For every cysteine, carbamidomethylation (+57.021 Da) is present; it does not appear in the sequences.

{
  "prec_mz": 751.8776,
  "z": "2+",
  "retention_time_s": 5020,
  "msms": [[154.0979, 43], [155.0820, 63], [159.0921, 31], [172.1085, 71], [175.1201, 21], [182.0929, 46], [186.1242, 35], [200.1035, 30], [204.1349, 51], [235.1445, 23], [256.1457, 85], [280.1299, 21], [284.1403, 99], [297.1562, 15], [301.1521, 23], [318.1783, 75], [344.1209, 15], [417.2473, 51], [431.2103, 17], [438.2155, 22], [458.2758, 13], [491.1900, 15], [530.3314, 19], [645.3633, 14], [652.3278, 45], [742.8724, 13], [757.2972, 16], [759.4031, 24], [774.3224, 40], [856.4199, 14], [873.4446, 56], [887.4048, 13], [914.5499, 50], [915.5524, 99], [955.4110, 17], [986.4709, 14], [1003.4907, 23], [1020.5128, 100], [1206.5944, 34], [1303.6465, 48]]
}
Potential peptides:
1) QAPWFNNDIVNGK, 99%
Error: +6.2 ppm
Cleavages seen: 10 of 12
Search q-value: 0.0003
Species: Bombyx mori
Precursor neutral mass: 1501.741 Da
Residues the ladder does not order: Q1-A2, G12-K13
Ions assigned: 1020.5128 y9; 284.1403 int. PW; 256.1457 int. PW-CO; 318.1783 y3; 172.1085 a2; 873.4446 y8; 204.1349 y2; 417.2473 y4; 1303.6465 y11; 182.0929 b2-H2O; 652.3278 y11++; 774.3224 int. PWFNND; 186.1242 y2-H2O; 1206.5944 y10; 159.0921 immonium W; 200.1035 b2; 759.4031 y7; 301.1521 y3-NH3; 1003.4907 y9-NH3; 280.1299 b3-NH3; 530.3314 y5; 955.4110 b8-H2O; 431.2103 int. PWF; 491.1900 int. FNND; 344.1209 int. NND; 297.1562 b3; 856.4199 y8-NH3; 645.3633 y6; 742.8724 prec-H2O++

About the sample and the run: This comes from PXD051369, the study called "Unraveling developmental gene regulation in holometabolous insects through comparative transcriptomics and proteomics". This one is from Bombyx mori. Proteins were cut into peptides with trypsin. Run on Orbitrap Exploris 480, fragmented with HCD.